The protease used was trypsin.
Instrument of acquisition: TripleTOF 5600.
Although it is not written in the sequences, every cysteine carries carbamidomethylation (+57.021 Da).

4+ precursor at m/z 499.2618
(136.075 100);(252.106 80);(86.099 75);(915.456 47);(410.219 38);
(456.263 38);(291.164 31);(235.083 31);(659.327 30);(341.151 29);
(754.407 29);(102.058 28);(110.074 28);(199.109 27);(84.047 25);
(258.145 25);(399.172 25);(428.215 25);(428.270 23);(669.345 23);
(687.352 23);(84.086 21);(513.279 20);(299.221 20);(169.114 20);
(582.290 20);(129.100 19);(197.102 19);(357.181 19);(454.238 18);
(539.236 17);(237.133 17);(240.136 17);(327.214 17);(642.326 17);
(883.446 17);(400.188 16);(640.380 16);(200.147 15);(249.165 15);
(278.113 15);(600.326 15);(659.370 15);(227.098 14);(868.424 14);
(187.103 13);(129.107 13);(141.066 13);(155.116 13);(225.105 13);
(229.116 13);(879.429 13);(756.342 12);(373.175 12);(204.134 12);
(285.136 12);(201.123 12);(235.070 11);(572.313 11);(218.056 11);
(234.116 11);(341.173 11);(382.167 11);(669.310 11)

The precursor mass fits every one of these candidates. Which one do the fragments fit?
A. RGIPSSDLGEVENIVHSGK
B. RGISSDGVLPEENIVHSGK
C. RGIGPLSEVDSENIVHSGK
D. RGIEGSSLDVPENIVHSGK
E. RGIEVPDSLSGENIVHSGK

D (RGIEGSSLDVPENIVHSGK).

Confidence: 0.99
Fragment matches:
immonium L/I 86.099
immonium H 110.074
b2-NH3 197.102
y2 204.134
y3 291.164
a3 299.221
b3 327.214
y4-H2O 410.219
b4 456.263
b5 513.279
b6-H2O 582.290
y6 640.380
b13-NH3^2+ 669.310
b7-H2O 669.345
b7 687.352
y7 754.407
y8 883.446
b9 915.456